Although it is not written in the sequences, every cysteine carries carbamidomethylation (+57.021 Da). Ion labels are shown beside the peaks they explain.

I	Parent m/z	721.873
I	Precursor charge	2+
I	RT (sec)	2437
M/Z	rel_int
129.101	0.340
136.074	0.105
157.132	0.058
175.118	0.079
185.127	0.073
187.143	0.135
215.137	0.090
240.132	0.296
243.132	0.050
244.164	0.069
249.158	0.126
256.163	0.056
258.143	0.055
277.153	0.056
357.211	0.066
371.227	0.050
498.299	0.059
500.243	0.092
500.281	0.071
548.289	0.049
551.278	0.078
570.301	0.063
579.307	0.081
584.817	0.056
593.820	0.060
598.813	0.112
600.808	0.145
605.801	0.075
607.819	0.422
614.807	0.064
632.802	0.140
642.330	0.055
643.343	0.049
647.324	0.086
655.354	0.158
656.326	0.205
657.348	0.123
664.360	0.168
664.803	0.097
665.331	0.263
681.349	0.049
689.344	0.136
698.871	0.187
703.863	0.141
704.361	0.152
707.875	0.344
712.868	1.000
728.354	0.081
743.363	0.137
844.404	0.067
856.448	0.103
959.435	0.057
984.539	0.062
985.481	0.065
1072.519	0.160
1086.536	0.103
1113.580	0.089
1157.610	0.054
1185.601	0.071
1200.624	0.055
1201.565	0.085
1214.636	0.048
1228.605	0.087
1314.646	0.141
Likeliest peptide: no confident match
Precursor neutral mass: 1441.731 Da

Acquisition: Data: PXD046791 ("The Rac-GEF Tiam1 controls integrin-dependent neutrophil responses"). Biological source: Mus musculus. The study asks how the Rac-GEF Tiam1 controls neutrophil adhesion, migration and effector responses. Proteins binding nucleotide-free GST-Rac1-G15A were pulled down from fMLP-stimulated wild type and Tiam1 knockout mouse neutrophils and identified by mass spectrometry. Proteolytic enzyme: trypsin. The peptide ions were fragmented by HCD; the mass spectrometer was Orbitrap Fusion Lumos.